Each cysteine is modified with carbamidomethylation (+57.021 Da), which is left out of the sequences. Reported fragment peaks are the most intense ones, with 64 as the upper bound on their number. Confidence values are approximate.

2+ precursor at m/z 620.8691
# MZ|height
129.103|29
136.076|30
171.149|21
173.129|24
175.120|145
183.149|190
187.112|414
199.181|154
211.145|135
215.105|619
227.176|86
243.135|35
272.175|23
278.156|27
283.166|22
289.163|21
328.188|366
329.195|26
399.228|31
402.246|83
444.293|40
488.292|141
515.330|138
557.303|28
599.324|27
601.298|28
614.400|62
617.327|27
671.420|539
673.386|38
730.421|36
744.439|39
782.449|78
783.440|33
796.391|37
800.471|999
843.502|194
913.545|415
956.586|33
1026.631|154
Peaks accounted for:
ion	m/z
y1	175.120
y2	289.163
y3	402.246
y4	515.330
y5	614.400
y6	671.420
y7	800.471
y8	913.545
y9	1026.631
b2	215.105
b3	328.188
y7-H2O	782.449
y7-NH3	783.440
internal LI-CO	199.181
internal LI	227.176
internal IE	243.135
internal IEGV	399.228
Proposed sequence: DVLIEGVILNR
Confidence: very strong, 99%
Elemental formula: C55H97N15O17; Mass error: +4.0 ppm; Intensity explained: 71%; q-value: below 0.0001; Organism: Brucella abortus; Measured neutral mass: 1239.724 Da

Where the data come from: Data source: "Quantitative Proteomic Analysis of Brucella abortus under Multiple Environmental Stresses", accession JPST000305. Source species: Brucella abortus. Sample details: strain: 104-M; material: cells. The protein sample was treated with trypsin for digestion. Spectrometer: Q Exactive.